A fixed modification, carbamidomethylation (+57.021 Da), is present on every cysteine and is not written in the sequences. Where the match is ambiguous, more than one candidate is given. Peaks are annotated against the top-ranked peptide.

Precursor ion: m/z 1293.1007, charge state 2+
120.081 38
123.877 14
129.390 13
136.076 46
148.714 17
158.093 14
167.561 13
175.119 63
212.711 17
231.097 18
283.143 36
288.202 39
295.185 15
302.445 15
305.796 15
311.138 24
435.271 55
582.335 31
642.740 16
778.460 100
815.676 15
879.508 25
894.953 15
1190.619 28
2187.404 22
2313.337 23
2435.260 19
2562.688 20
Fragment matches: y6 778.460, y1 175.119, y3 435.271, Y immonium 136.076, y2 288.202, F immonium 120.081, a2 283.143, y4 582.335, y7 879.508, b2 311.138, TE internal 231.097, y1-NH3 158.093
Interpretation: FYTEEGNYDLVM(ox)NNTPVFFIR
Confidence: fairly high, 90%
Formula: C119H169N27O36S
Error: -2.9 ppm
Intensity explained: 64%
Bond coverage: 7 of 20
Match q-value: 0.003
Neutral mass: 2584.187 Da

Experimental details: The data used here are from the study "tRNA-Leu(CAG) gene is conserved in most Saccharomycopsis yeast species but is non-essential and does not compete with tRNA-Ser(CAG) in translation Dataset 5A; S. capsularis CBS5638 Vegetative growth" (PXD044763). Sample origin: Saccharomycopsis capsularis. Experimental condition: strain: CBS5638; material: cells; time: 3 days (vegetative growth); medium: YPD agar. Enzymatic digestion was performed using trypsin. Tandem mass spectra were obtained on Q Exactive by means of HCD fragmentation.